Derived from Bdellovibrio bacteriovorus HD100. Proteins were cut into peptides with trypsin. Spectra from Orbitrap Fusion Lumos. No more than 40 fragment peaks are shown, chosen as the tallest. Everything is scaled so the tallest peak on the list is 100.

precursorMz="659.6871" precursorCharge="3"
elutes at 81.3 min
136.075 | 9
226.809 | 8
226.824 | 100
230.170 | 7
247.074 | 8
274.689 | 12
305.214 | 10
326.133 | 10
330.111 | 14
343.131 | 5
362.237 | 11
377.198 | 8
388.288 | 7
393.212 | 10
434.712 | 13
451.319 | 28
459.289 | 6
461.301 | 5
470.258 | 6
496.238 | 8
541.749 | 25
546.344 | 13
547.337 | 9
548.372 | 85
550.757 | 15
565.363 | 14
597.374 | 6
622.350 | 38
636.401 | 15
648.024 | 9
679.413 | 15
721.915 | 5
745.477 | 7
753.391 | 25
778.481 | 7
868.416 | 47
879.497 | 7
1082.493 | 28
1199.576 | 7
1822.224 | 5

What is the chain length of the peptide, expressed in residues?
The peptide has 12 residues.

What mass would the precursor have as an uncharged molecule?
Mass (neutral) 1976.039 Da, computed as (m/z − 1.00728) × 3.

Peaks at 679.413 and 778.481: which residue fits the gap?
That is a gap of 99.068, so it matches valine (V) (residue mass 99.068).

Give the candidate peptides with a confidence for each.
  [TMTpro]-GPYMDMTVVMPK[TMTpro]	almost certain

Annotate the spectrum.
548.372	y2+
868.416	b5+
622.350	b3+
451.319	y1+
1082.493	b7-H2O+
753.391	b4+
679.413	y3+
274.689	y2++
362.237	b1+
305.214	tag ion
136.075	imm Y
247.074	internal MD
778.481	y4+
1199.576	b8+
459.289	b2+

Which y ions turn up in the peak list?
y1, y2, y3 and y4.